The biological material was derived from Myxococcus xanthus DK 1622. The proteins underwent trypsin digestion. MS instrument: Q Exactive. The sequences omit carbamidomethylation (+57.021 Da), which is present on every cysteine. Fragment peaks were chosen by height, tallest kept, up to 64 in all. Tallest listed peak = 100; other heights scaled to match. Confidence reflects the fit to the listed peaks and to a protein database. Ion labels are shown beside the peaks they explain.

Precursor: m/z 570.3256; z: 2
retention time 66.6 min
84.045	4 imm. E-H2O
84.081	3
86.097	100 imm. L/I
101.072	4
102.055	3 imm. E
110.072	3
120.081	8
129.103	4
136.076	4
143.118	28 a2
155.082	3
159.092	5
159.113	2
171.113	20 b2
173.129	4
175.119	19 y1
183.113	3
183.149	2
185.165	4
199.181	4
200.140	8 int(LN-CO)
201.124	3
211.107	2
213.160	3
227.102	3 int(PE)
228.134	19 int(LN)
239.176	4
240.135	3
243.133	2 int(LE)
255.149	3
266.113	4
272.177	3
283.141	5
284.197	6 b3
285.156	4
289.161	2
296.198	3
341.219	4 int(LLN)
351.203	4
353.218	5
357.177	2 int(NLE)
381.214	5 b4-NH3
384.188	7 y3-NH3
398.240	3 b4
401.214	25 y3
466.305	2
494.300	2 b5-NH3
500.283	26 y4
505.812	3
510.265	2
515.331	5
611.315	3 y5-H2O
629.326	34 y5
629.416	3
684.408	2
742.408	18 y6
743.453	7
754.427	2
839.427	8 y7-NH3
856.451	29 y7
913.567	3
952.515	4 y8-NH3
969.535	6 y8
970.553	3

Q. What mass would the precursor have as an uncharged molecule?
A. 1138.637 Da, where the mass equals 2 times (m/z − 1.00728).

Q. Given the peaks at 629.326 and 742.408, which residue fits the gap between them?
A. Gap of 113.082 observed, consistent with residue mass 113.084 for leucine or isoleucine (L/I).

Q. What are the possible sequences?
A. GLLNLEVPER
Estimated confidence: near certain, 99%

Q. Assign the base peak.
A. m/z 86.097 is assigned as imm. L/I, that is, the immonium ion of leucine or isoleucine.

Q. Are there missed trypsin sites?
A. Zero.

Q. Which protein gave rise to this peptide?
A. General secretion pathway protein A (MXAN_5765, Q1D0C1), residues 150 to 159.

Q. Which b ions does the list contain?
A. b2, b3 and b4.